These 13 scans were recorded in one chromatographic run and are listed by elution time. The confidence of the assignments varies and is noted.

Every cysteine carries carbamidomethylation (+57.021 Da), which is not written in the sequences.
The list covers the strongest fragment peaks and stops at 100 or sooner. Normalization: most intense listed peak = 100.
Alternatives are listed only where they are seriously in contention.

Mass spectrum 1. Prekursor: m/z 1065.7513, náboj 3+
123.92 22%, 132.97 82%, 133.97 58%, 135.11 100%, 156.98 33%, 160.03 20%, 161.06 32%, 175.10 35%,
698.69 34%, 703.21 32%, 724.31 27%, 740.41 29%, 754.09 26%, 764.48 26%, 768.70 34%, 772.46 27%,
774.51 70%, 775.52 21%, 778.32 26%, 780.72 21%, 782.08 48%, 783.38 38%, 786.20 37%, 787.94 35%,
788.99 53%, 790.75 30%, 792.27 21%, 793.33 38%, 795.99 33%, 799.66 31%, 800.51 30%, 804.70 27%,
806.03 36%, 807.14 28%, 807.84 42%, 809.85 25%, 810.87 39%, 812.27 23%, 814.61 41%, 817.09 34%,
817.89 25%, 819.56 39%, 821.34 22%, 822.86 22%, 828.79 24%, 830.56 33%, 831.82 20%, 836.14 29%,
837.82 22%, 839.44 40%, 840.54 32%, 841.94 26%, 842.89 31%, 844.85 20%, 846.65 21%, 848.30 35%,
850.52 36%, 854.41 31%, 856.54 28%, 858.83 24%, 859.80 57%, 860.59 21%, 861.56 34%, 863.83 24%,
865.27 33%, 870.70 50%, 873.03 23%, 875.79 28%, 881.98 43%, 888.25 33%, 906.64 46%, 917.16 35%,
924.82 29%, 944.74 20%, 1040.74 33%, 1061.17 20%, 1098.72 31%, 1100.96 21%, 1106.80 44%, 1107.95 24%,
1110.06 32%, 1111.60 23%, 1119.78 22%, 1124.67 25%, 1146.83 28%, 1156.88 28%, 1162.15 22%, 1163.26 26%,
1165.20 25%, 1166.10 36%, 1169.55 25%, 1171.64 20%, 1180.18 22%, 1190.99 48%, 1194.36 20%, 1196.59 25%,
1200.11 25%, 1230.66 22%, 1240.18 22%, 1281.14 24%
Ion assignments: no assignments
Plausible peptides: unknown
Observed mass: 3194.232 Da

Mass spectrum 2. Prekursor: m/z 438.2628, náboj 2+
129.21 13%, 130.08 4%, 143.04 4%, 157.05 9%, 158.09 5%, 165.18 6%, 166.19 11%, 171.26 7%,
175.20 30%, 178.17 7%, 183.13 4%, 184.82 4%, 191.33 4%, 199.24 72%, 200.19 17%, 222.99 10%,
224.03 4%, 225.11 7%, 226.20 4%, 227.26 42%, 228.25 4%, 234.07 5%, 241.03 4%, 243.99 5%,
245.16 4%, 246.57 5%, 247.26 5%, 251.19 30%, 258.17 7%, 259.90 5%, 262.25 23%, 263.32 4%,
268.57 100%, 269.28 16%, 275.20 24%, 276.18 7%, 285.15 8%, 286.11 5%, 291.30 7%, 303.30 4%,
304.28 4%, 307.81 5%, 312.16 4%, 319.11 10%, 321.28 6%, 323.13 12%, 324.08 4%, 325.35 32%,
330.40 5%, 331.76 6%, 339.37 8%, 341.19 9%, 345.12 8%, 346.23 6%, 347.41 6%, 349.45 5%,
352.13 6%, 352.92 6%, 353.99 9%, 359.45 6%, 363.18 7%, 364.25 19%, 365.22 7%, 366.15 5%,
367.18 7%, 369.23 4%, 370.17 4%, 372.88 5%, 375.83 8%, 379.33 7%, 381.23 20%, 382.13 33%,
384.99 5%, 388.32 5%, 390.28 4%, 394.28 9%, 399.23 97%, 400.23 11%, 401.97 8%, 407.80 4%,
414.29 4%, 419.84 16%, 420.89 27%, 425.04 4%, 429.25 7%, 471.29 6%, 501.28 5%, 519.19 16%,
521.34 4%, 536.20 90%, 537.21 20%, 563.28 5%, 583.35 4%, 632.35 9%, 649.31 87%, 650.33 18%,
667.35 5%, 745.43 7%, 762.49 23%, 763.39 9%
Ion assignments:
ion	m/z
y4 2+	268.57
y3	399.23
y4	536.20
y5	649.31
a2	199.24
b2	227.26
y6 2+	382.13
y5 2+	325.35
y1	175.20
y6	762.49
y2	262.25
y4 13C	537.21
y3-H2O	381.23
y5 13C	650.33
y3 13C	400.23
y5-NH3	632.35
y6 13C	763.39
y6-NH3	745.43
Plausible peptides: {"ILIHHSR": "very high, 99%"}
Modified residues: none
Error: -3.0 ppm
Bonds covered: 6 of 6
Source protein: Protein MON2 homolog (MON2, Q7Z3U7)
Residues: 1098-1104
Protein's organism: Homo sapiens
Observed mass: 874.511 Da
Cleavage: one end was not made by the enzyme
Order not shown by the fragments: none

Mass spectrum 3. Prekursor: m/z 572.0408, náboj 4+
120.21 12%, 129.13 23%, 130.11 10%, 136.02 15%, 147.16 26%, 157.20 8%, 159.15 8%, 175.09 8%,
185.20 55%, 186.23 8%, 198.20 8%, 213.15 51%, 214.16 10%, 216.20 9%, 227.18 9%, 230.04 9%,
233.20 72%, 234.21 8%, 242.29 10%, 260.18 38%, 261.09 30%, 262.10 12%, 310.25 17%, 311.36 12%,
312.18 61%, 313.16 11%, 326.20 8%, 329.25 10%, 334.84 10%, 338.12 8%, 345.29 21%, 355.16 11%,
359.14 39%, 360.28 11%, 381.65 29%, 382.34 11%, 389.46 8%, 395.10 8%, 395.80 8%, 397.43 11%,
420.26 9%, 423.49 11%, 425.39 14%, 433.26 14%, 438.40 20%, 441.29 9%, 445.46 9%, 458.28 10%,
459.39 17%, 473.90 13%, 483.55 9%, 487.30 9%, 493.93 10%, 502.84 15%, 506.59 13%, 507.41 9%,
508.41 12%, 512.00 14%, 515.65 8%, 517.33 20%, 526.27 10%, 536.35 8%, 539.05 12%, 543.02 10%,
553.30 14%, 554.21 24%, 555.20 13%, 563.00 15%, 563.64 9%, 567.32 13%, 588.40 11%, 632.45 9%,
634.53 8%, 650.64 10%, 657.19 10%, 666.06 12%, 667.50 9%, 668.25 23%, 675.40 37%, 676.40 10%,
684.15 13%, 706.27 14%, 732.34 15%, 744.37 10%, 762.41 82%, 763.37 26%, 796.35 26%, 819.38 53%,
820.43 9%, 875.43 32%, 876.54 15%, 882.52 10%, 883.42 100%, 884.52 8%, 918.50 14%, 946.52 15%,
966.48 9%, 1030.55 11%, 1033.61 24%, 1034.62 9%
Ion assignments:
ion	m/z
b17 2+	883.42
b14 2+	762.41
b2	185.20
b15 2+	819.38
y5 2+	260.18
b6	675.40
y1	147.16
y11 2+	539.05
F immonium	120.21
b6 13C	676.40
y4	420.26
b4	445.46
a2	157.20
Plausible peptides: {"ALLFVMM(+15.99)DLTGEVSNGAVAMAK as its M+1 isotope": "low, 60%", "ALLFVMM(+15.99)DLTGEVSN(+0.98)GAVAMAK": "very low, 20%", "ALLFVM(+15.99)MDLTGEVSNGAVAMAK as its M+1 isotope": "very low, 15%"}
Source protein: Transformation/transcription domain-associated protein (TRRAP, Q9Y4A5)
Residues: 1186-1207
Protein's organism: Homo sapiens
Observed mass: 2284.134 Da (M+1 peak)

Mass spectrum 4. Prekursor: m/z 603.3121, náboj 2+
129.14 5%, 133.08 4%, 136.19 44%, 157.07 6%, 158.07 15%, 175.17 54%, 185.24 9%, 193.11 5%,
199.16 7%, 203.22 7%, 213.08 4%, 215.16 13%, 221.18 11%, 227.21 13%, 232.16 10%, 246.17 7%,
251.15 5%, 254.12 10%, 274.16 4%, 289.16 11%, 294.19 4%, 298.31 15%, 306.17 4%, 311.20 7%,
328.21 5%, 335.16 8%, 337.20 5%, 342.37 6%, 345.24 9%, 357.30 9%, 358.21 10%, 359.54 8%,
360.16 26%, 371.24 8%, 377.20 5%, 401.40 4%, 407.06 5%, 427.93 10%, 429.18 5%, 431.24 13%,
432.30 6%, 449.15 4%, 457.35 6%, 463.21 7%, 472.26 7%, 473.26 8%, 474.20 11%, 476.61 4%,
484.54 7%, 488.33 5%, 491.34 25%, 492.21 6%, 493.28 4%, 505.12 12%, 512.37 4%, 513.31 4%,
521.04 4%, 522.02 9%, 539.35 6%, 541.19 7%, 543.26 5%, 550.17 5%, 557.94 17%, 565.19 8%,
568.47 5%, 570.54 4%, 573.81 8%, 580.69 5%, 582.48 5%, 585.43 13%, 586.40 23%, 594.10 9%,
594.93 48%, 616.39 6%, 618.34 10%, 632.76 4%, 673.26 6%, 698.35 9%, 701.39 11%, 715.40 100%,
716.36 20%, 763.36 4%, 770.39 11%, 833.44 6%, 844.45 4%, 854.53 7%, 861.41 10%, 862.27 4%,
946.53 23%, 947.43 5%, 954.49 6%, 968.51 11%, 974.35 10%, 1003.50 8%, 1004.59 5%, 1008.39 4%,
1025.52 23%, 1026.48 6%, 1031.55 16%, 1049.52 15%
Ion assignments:
ion	m/z
y6	715.40
y1	175.17
b4	491.34
a8	946.53
y6 13C	716.36
b9	1031.55
y1-NH3	158.07
y2-NH3	215.16
b7 2+	431.24
b4-NH3	474.20
b2	221.18
b6	701.39
y8-NH3	968.51
b7	861.41
y5	618.34
y2	232.16
y6 2+	358.21
y9 2+	522.02
y3	345.24
b4-H2O	473.26
a9	1003.50
b3	335.16
y7-NH3	854.53
a4	463.21
b2-H2O	203.22
b4 13C	492.21
a7	833.44
y3-NH3	328.21
a2	193.11
b7 13C	862.27
b7-NH3	844.45
Plausible peptides: {"YGNRPLCIGR": "very high, 99%"}
Modified residues: only the fixed ones
Error: -3.2 ppm
Bonds covered: 9 of 9
Source protein: Amidophosphoribosyltransferase (PPAT, Q06203)
Residues: 201-210
Protein's organism: Homo sapiens
Observed mass: 1204.610 Da
Cleavage: one end was not made by the enzyme
Order not shown by the fragments: none

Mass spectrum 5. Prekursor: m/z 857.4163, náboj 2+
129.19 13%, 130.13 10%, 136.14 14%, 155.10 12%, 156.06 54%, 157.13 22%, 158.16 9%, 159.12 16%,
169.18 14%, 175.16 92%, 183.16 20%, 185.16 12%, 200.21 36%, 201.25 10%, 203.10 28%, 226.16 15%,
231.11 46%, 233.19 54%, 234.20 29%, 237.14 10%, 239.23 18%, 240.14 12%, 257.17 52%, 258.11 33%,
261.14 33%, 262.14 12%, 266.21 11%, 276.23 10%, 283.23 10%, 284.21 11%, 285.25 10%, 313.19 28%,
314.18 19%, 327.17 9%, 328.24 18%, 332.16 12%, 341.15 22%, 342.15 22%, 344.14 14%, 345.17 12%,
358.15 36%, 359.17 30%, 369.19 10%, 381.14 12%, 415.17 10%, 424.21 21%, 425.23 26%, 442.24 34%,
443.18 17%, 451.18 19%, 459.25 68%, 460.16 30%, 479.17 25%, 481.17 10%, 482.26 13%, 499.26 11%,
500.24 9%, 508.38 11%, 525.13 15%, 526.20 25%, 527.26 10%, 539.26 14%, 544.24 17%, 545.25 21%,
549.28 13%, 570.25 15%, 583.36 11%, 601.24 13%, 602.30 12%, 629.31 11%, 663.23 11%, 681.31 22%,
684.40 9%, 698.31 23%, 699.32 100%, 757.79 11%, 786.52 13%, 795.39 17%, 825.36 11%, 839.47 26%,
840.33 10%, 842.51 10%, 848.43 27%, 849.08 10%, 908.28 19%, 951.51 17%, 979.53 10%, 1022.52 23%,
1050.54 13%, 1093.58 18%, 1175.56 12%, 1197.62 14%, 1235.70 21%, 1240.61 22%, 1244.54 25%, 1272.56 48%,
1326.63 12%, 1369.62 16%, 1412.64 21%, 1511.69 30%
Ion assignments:
ion	m/z
y1	175.16
y2-NH3	257.17
b12	1272.56
b2	200.21
y4	442.24
parent-H2O 2+	848.43
y4-NH3	425.23
b4	479.17
y12	1235.70
b2-NH3	183.16
a4	451.18
b3 or y3-NH3	328.24
b13	1369.62
y5-NH3	539.26
b8	825.36
y3-H2O	327.17
Plausible peptides: {"AQQEFAAGVFSNPAVR with a sodium ion in place of a proton (+21.982 Da); the site is not settled": "high, 90%"}
Source protein: Secretory carrier-associated membrane protein 3 (SCAMP3, O14828)
Residues: 314-329
Protein's organism: Homo sapiens
Observed mass: 1712.818 Da

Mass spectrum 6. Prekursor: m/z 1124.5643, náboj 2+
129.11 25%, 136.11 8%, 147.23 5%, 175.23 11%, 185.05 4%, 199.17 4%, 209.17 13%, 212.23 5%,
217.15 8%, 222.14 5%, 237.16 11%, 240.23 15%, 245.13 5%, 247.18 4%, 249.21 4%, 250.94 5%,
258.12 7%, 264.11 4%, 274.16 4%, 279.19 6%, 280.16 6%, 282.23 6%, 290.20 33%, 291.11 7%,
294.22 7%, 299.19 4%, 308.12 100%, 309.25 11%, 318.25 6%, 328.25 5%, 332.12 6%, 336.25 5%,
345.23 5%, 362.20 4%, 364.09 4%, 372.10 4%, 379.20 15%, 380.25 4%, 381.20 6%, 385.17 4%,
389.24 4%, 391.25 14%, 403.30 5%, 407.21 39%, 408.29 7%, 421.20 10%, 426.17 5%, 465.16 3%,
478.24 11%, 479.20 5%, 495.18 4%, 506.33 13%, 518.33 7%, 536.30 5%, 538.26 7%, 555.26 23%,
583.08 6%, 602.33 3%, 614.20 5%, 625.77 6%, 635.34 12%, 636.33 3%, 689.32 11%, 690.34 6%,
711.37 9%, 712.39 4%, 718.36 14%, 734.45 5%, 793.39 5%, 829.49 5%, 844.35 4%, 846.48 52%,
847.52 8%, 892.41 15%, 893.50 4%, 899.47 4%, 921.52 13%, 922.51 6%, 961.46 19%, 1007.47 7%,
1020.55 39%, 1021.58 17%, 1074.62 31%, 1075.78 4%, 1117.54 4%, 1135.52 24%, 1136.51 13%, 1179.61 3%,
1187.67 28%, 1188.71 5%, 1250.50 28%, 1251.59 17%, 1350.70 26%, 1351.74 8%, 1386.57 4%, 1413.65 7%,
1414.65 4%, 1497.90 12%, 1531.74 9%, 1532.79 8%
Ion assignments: no assignments
Plausible peptides: no confident match
Observed mass: 2247.114 Da

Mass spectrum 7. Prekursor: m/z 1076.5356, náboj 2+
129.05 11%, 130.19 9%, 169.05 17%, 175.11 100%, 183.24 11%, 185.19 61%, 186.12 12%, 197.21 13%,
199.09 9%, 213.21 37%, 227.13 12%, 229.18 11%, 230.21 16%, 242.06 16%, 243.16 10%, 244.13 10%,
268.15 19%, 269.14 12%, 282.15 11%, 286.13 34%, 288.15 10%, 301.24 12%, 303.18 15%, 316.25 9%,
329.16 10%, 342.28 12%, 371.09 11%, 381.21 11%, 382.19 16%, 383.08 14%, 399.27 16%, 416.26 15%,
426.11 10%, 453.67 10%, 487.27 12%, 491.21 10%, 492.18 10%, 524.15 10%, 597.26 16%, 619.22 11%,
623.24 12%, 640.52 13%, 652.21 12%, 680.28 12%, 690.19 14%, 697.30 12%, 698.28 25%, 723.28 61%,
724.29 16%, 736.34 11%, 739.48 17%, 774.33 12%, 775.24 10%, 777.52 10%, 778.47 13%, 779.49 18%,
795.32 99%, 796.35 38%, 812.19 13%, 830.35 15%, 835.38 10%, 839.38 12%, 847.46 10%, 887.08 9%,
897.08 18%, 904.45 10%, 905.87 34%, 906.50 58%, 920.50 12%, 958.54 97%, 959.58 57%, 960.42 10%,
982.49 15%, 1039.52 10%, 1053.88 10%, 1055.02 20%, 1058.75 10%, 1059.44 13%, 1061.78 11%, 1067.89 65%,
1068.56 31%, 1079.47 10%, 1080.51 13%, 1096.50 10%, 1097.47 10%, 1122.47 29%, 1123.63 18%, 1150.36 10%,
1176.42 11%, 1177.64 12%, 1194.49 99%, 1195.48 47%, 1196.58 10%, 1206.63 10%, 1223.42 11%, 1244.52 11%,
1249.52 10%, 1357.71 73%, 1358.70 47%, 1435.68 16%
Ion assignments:
ion	m/z
y1	175.11
b11	1194.49
b7	795.32
y9	958.54
y13	1357.71
parent-H2O 2+	1067.89
a2	185.19
y9 13C	959.58
y13 13C	1358.70
b11 13C	1195.48
b7 13C	796.35
b2	213.21
y2-NH3	286.13
y17 2+	905.87
b14	1435.68
y3-NH3	399.27
y2	303.18
y3	416.26
y7	774.33
b3	342.28
y4	487.27
y12	1244.52
b11-H2O	1176.42
b10	1079.47
Plausible peptides: {"VIESTQDLGNDLAGVMALQR and a sodium ion in place of a proton (+21.982 Da), position not fixed by the fragments": "high, 90%"}
Source protein: Spectrin beta chain, non-erythrocytic 1 (SPTBN1, Q01082)
Residues: 977-996
Protein's organism: Homo sapiens
Observed mass: 2151.057 Da

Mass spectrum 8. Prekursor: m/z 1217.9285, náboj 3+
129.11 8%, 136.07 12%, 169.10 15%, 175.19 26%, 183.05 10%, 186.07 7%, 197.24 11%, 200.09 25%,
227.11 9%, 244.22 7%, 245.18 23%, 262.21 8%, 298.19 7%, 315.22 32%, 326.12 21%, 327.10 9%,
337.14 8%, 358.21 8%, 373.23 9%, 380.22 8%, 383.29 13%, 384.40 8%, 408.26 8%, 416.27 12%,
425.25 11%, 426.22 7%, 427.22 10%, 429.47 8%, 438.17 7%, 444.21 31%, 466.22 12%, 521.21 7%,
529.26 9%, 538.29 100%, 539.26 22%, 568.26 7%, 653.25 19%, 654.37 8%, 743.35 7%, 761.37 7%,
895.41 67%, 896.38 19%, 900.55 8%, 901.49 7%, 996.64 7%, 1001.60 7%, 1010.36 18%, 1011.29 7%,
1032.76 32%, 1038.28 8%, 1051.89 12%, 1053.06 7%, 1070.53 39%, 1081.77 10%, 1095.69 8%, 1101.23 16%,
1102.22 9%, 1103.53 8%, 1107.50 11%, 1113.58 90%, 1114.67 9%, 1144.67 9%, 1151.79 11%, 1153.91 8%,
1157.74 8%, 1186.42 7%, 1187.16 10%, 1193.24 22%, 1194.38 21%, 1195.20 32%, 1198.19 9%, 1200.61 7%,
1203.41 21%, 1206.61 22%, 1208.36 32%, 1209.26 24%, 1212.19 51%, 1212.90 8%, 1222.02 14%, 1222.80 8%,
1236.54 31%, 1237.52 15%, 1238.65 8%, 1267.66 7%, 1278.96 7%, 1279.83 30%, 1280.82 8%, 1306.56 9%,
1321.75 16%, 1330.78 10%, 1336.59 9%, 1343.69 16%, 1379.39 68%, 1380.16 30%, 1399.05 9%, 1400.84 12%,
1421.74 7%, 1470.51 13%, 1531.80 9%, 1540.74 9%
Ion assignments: no assignments
Plausible peptides: no reliable match
Observed mass: 3650.764 Da

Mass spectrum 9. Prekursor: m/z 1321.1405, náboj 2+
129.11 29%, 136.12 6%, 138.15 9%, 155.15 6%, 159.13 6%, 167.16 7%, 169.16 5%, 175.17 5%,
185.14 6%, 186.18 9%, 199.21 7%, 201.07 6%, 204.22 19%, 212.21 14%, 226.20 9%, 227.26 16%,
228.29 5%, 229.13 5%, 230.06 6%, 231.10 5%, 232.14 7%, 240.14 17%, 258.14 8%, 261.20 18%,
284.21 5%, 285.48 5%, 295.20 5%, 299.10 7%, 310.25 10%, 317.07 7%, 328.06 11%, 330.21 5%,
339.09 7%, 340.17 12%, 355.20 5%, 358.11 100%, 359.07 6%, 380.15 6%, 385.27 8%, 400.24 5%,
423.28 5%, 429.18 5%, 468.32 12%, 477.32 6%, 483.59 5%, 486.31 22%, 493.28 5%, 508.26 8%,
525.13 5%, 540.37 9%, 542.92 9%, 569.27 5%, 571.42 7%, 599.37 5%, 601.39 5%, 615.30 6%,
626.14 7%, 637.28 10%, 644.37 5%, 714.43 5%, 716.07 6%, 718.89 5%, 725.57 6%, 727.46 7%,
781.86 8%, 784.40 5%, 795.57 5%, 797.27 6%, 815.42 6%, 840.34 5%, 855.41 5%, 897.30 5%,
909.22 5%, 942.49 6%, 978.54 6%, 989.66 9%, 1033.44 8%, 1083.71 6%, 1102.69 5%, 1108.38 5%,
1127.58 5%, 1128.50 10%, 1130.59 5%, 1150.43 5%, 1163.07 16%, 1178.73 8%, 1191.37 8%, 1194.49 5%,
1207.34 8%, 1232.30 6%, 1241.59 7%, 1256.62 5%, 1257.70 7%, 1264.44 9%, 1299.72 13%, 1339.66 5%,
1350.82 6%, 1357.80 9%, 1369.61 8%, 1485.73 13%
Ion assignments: no assignments
Plausible peptides: no confident match
Observed mass: 2640.266 Da

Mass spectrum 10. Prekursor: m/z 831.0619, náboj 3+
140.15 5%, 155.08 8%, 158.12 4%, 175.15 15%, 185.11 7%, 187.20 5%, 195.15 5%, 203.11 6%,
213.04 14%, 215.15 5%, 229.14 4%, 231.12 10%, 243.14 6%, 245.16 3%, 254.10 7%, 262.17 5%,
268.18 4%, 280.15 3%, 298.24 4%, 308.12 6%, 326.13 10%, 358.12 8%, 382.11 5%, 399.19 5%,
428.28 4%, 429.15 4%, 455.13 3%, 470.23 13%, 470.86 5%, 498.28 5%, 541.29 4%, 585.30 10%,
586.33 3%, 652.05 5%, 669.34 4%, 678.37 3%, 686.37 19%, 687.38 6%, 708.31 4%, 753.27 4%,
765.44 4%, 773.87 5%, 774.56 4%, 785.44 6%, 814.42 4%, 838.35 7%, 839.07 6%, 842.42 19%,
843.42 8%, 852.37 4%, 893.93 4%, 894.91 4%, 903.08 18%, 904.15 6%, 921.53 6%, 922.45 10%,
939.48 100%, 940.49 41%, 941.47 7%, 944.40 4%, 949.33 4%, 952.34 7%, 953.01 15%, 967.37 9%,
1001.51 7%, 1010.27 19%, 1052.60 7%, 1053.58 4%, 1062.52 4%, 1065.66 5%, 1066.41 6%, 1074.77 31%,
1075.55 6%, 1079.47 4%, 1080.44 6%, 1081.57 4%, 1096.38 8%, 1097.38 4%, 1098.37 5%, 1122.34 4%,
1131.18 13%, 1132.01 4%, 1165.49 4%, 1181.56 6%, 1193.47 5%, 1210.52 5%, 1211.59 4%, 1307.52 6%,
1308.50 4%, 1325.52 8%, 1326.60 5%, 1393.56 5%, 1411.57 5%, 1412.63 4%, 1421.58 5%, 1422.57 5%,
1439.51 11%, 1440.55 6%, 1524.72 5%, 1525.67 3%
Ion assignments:
ion	m/z
y9	939.48
y9 13C	940.49
y19 2+	1074.77
y18 2+	1010.27
y6	686.37
y8	842.42
y16 2+	903.08
y1	175.15
b2-H2O	213.04
y9 2+	470.23
y20 2+	1131.18
b12	1439.51
y5	585.30
b3-H2O	326.13
b2	231.12
y9-NH3	922.45
b8	967.37
b11	1325.52
y8 13C	843.42
y15 2+	838.35
y10	1052.60
b11-H2O	1307.52
y21 2+	1181.56
a2	203.11
b12 13C	1440.55
b9-H2O	1080.44
y7	785.44
b9	1098.37
y4	498.28
b12-H2O	1421.58
b10-H2O	1193.47
b11 13C	1326.60
y3	399.19
y2	262.17
y14	1524.72
b8-H2O	949.33
y10 13C	1053.58
y1-NH3	158.12
b9-H2O 13C	1081.57
y14 13C	1525.67
y5 13C	586.33
Plausible peptides: {"ETIEDVEEMLNNLPGVTSVHSR with a sodium ion in place of a proton (+21.982 Da); the site is not settled": "high, 90%"}
Source protein: 26S proteasome non-ATPase regulatory subunit 13 (PSMD13, Q9UNM6)
Residues: 133-154
Protein's organism: Homo sapiens
Observed mass: 2490.164 Da

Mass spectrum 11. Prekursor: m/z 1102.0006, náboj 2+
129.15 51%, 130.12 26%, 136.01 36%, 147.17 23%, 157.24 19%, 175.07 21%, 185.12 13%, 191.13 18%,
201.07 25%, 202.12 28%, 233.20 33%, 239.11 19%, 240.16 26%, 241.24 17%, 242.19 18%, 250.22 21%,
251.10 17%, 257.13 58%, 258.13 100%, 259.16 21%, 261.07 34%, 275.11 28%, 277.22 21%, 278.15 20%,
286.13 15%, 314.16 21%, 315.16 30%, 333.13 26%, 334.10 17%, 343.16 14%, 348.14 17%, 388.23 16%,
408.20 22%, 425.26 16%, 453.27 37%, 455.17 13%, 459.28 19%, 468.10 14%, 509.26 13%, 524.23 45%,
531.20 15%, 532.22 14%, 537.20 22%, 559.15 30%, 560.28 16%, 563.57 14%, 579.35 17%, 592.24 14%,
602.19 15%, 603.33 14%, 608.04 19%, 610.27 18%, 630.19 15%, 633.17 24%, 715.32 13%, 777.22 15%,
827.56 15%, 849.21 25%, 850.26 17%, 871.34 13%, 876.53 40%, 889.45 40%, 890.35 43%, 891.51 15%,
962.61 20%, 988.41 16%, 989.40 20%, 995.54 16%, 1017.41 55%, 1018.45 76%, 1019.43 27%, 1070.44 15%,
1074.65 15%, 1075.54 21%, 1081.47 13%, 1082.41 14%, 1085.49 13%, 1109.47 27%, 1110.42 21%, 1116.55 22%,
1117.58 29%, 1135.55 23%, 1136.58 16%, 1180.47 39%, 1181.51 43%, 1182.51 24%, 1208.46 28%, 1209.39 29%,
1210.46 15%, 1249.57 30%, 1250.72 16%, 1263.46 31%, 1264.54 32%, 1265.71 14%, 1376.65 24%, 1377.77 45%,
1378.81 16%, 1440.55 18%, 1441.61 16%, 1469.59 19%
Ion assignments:
ion	m/z
y2-H2O	257.13
y8	1017.41
y1-H2O	129.15
Y immonium	136.01
y10	1263.46
y9 2+	559.15
b3-H2O	315.16
y2	275.11
b3	333.13
b2-H2O	201.07
y11	1376.65
y1	147.17
y9	1116.55
y4	459.28
a2	191.13
y5	610.27
y3	388.23
b9-NH3	1070.44
a4	468.10
Plausible peptides: {"MSNYDTDLFVPYFEAIQK, carrying a sodium ion in place of a proton (+21.982 Da) at an undetermined site": "high, 90%"}
Source protein: Alanine--tRNA ligase, cytoplasmic (AARS1, P49588)
Residues: 255-272
Protein's organism: Homo sapiens
Observed mass: 2201.987 Da

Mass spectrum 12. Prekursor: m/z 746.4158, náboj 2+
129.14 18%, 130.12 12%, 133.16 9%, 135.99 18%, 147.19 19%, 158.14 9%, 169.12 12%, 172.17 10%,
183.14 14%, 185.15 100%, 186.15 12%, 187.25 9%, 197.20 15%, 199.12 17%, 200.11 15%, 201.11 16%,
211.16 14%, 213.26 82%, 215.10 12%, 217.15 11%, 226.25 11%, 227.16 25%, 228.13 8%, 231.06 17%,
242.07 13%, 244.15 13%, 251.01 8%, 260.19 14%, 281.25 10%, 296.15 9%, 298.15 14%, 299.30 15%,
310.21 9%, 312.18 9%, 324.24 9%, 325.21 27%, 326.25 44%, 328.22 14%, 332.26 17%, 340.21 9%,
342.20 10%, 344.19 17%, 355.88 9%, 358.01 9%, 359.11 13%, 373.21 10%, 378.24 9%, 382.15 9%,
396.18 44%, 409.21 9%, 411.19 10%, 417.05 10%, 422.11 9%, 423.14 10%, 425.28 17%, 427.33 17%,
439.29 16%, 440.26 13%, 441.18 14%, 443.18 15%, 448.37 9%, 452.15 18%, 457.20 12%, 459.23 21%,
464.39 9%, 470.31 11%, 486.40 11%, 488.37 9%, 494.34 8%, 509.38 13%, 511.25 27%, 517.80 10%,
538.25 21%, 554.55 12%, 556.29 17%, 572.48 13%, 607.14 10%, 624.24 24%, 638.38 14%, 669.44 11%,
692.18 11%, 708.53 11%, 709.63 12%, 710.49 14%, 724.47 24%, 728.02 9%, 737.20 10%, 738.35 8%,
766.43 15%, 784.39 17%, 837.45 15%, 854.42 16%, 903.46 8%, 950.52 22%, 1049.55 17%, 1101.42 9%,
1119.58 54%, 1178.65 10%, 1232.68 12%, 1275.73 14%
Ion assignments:
ion	m/z
b10	1119.58
y6	724.47
y8	950.52
y1	147.19
y1-H2O	129.14
b4-H2O	425.28
b2-H2O	199.12
y9	1049.55
y7	837.45
b4	443.18
y11	1275.73
y2	260.19
b11	1232.68
b2	217.15
y3	373.21
y10	1178.65
b3-H2O	296.15
Plausible peptides: {"ESPEVLLTLDILK plus a sodium ion in place of a proton (+21.982 Da), site not determined": "high, 90%"}
Source protein: Cytoplasmic dynein 1 heavy chain 1 (DYNC1H1, Q14204)
Residues: 293-305
Protein's organism: Homo sapiens
Observed mass: 1490.817 Da

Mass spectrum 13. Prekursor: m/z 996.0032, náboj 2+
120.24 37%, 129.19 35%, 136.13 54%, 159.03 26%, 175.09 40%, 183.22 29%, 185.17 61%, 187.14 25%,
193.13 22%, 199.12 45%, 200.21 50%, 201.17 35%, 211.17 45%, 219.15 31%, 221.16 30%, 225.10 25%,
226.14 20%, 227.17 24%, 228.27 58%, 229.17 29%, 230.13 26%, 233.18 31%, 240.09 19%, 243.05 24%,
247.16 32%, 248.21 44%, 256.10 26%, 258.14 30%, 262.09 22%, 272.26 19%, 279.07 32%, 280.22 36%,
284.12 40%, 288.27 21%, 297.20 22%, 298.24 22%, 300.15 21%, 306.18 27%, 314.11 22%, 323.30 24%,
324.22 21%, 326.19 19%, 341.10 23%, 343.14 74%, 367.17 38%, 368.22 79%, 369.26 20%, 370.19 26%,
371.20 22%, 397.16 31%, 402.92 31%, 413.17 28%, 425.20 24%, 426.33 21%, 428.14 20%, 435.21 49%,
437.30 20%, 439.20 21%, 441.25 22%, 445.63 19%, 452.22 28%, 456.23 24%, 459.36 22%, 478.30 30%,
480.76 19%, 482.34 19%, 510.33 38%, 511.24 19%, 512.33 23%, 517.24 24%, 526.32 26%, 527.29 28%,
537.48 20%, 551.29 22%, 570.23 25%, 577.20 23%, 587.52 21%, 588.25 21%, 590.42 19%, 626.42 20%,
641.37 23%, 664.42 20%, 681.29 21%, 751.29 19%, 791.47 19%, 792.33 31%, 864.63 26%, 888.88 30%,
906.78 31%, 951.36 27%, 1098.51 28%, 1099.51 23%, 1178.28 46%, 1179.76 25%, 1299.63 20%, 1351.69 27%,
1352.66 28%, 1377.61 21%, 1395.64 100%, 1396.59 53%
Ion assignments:
ion	m/z
b3	343.14
b2	228.27
a2	200.21
b2-NH3	211.17
y2	248.21
b5-NH3	510.33
y1-H2O	129.19
y4	478.30
b5	527.29
b4	456.23
y5	577.20
b4-NH3	439.20
b6	626.42
a4	428.14
y6	664.42
b3-NH3	326.19
y7	751.29
Plausible peptides: {"NLDLAVLELMQSSVDN(+0.98)TK": "high, 90%"}
Modified residues: deamidation on N16
Error: -0.5 ppm
Bonds covered: 10 of 17
Source protein: DNA-dependent protein kinase catalytic subunit (PRKDC, P78527)
Residues: 1574-1591
Protein's organism: Homo sapiens
Observed mass: 1989.992 Da
Order not shown by the fragments: N1-L2, L7-Q11, D15-N16, T17-K18

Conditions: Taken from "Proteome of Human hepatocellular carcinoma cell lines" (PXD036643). Sample origin: Homo sapiens. The sample: run type: fraction series; strain: HCCLM3; material: cultured cells; health: hepatocellular carcinoma; medium: DMEM with 10% fetal bovine serum; extract: whole-cell lysate tryptic peptides, high-pH reversed-phase fractionated; fraction: 5. Cleavage enzyme: trypsin. These are HCD spectra acquired on Q Exactive HF. The fragment scans are low resolution (about ±0.5 m/z).